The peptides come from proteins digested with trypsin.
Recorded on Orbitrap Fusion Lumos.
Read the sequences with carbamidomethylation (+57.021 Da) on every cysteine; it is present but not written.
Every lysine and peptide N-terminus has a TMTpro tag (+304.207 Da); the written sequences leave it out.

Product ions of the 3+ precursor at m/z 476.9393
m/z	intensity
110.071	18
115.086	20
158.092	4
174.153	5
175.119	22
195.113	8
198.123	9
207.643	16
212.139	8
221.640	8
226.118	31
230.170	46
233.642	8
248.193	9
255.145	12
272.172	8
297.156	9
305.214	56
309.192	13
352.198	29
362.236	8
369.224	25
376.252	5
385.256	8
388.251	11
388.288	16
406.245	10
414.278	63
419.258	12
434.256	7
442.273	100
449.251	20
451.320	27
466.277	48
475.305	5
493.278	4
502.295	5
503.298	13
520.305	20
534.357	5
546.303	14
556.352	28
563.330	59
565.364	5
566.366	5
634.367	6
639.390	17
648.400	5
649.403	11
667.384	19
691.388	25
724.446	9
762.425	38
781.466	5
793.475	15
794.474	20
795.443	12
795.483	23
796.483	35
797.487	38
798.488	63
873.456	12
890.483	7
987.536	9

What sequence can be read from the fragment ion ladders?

For the precursor at m/z 476.9393 in charge state 3+, the neutral mass is 1427.796 Da.

Series: y; read from: C-terminus; start: water plus a proton (19.018):
y1 175.119: +156.101 = R
y2 272.172: +97.053 = P
y3 369.224: +97.052 = P
y4 466.277: +97.053 = P
y5 563.330: +97.053 = P
y6 634.367: +71.037 = A
y7 691.388: +57.021 = G
y8 762.425: +71.037 = A
y9 890.483: +128.058 = Q
y10 987.536: +97.053 = P
From the last y ion to the whole peptide (MH+): 441.27 = H with the terminal +304.21

b series | from N-terminus | start H+ (1.007):
b1 442.273: +441.266 = H with the terminal +304.21
b3 667.384: +225.111 = a gap, perhaps P + Q
b 795.443: +128.059 = a gap, perhaps Q, or A + G

The spectrum matches HPQAGAPPPPR, whose calculated mass is 1427.796 Da.

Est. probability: 99%
Peak identities: 110.071: Imm-H, 158.092: y1-NH3, 175.119: y1, 195.113: int. PP, 198.123: int. PQ-CO, 221.640: b1++, 226.118: int. PQ, 233.642: y4++, 255.145: y2-NH3, 272.172: y2, 297.156: int. PQA, 305.214: intact tag, 352.198: y3-NH3, 369.224: y3, 414.278: a1, 442.273: b1, 449.251: y4-NH3, 466.277: y4, 546.303: y5-NH3, 563.330: y5, 634.367: y6, 639.390: a3, 667.384: b3, 691.388: y7, 762.425: y8, 795.443: b5, 873.456: y9-NH3, 890.483: y9, 987.536: y10